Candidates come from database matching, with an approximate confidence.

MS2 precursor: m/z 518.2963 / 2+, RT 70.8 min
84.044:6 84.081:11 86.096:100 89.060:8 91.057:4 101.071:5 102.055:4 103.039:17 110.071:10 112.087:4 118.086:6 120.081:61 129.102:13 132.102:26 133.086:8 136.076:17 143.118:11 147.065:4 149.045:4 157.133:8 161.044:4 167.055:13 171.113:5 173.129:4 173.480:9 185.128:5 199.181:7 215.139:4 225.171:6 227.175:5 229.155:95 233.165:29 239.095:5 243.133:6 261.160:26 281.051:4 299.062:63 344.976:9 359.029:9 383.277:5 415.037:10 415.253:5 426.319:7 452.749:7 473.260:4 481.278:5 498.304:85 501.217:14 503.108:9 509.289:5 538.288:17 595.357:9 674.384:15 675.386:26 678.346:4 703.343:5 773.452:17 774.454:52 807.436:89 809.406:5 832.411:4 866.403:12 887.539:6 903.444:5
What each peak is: 132.102 y1, 229.155 y2, 538.288 y5, 383.277 b3, 498.304 b4, 595.357 b5, 807.436 b7, 452.749 b8²⁺, 481.278 b4-NH3, 675.386 b6-NH3, 509.289 precursor-H2O²⁺, 199.181 int. LL-CO, 227.175 int. LL, 86.096 imm L/I, 112.087 imm R-NH3
Proposed sequence: RLLDPPDPL
Confidence: 99%
Modified residues: none
Theoretical neutral mass: 1034.5760 Da
Intensity explained: 46%
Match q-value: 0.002
Source protein: Death-associated protein kinase 1 (DAPK1, P53355)
Organism: Homo sapiens
Precursor neutral mass: 1034.578 Da
Residues the ladder does not order: R1-L3, P6-D7

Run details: This one is from Homo sapiens. Conditions of this sample: run type: fraction series; strain: SK-N-MC expressing HLA-A*02:01; material: cells; health: Ewing sarcoma; treatment: interferon gamma; dose: 100 IU/mL; time: 24 h; extract: HLA class I peptides (bb7.2 immunoprecipitation); fraction: 2. Protease: none. Spectra were acquired by HCD fragmentation; the instrument was Orbitrap Fusion.